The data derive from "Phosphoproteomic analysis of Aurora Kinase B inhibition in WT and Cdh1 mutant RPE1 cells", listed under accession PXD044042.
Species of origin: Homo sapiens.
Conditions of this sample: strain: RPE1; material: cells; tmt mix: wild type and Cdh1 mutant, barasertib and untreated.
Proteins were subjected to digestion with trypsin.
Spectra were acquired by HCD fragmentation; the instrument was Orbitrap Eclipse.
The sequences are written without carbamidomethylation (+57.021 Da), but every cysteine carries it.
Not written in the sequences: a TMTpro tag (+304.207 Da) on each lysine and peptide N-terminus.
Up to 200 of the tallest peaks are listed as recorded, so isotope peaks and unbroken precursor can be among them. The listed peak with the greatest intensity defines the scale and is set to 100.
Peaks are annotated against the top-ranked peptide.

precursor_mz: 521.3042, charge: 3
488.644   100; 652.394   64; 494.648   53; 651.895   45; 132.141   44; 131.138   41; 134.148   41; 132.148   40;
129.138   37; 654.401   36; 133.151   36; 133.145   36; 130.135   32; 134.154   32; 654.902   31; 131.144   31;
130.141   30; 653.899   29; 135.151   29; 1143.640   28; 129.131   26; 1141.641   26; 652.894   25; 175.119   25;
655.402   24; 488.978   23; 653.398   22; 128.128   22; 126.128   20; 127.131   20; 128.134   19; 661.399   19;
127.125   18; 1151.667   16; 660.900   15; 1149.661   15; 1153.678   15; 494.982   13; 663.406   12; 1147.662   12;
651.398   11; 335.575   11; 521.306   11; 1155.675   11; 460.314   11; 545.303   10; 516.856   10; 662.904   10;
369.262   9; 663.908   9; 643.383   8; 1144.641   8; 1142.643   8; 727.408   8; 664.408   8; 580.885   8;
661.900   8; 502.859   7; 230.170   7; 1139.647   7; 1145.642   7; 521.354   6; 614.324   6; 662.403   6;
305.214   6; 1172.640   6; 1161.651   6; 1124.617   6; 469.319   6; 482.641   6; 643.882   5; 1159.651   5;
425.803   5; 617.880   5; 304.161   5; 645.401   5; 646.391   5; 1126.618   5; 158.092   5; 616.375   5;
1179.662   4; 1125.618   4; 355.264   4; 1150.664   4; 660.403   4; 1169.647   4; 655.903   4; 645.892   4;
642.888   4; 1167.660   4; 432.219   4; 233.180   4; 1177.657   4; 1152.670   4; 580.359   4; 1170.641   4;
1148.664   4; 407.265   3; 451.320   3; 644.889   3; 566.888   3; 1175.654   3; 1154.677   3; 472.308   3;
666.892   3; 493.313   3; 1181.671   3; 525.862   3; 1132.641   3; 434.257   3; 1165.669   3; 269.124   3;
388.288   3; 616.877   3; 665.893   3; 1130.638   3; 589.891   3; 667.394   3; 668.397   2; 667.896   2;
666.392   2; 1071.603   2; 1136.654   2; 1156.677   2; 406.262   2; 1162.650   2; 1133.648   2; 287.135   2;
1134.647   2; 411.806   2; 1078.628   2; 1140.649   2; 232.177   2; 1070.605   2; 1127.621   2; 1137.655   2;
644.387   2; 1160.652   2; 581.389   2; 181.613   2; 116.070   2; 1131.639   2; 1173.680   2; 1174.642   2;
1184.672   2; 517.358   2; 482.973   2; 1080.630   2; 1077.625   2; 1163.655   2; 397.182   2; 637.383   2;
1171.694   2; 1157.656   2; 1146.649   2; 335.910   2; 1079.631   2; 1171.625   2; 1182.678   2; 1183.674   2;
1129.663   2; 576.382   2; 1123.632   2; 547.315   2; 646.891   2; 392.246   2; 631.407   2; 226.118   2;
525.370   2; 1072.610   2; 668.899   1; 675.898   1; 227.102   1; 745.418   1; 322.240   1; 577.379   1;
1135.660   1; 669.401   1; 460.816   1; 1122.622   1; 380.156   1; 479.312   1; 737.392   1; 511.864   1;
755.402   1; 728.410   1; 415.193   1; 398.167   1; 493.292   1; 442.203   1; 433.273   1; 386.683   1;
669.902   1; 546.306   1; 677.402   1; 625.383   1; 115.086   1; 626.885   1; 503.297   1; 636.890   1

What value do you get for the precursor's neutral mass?
It is 1560.891 Da, since (m/z − 1.00728) × 3 gives that value.

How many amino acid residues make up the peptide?
It contains 7 residues.

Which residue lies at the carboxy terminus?
Residue: arginine (R).

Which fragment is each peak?
  126.13 reporter
  127.13 reporter
  127.13 reporter
  128.13 reporter
  128.13 reporter
  129.13 reporter
  129.14 reporter
  130.14 reporter
  130.14 reporter
  131.14 reporter
  131.14 reporter
  132.14 reporter
  132.15 reporter
  133.15 reporter
  133.15 reporter
  134.15 reporter
  134.15 reporter
  135.15 reporter
  158.09 y1-NH3
  175.12 y1
  287.14 y2-NH3
  304.16 y2
  305.21 cleaved tag
  369.26 b1++
  415.19 y3-NH3
  425.80 b2++
  432.22 y3
  460.31 b3-H3PO4++
  460.82 b3-H3PO4++ M+1
  488.64 precursor-H3PO4+++
  488.98 precursor-H3PO4+++ M+1
  516.86 b4-H3PO4++
  517.36 b4-H3PO4++ M+1
  521.31 precursor+++
  545.30 y4
  546.31 y4 M+1
  580.89 b5-H3PO4++
  581.39 b5-H3PO4++ M+1
  614.32 y5-H3PO4
  645.40 b6-H3PO4++
  727.41 y6-H3PO4
  728.41 y6-H3PO4 M+1

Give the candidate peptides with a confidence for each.
KLS(ph)LQER
Conf.: very high
Also possible: n/a

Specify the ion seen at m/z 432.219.
Assignment for m/z 432.219: y3, i.e. the last 3 residues (QER), charge 1+.